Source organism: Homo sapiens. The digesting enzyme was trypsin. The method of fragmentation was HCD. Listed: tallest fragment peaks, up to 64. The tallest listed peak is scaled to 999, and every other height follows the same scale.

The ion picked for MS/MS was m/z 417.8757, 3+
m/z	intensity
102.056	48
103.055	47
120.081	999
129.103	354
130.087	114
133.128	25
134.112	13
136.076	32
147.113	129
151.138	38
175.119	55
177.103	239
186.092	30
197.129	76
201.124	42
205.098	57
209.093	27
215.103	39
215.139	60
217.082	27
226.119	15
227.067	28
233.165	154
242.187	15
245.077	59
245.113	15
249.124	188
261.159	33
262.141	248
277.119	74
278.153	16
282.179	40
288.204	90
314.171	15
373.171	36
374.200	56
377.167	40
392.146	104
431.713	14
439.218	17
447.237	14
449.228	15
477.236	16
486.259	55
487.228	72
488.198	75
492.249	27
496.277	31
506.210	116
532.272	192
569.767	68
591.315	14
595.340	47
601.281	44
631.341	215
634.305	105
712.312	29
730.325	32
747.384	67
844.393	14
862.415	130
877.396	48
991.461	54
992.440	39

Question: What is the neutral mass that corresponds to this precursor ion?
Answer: 1250.605 Da, found by subtracting 1.00728 from the m/z and multiplying the difference by 3.

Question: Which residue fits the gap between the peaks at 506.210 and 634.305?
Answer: Taking the difference yields 128.095, in agreement with lysine (K), residue mass 128.095.

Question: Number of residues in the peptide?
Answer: Peptide length = 10 residues.

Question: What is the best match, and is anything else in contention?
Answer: LFEDLKEDDK
How sure: near certain
Could also be: -

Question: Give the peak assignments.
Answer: 120.081 = F immonium; 129.103 = y1-H2O; 262.141 = y2; 249.124 = internal FE-CO; 233.165 = a2; 862.415 = y7; 147.113 = y1; 506.210 = y4; 130.087 = y1-NH3; 634.305 = y5; 392.146 = internal FED; 488.198 = y4-H2O; 277.119 = internal FE; 569.767 = y9^2; 747.384 = y6; 245.077 = internal ED; 374.200 = y6^2; 486.259 = internal EDLK; 991.461 = y8; 102.056 = E immonium; 377.167 = y3; 373.171 = internal KED; 261.159 = b2; 227.067 = internal ED-H2O; 217.082 = internal ED-CO; 245.113 = y2-NH3; 242.187 = internal LK; 431.713 = y7^2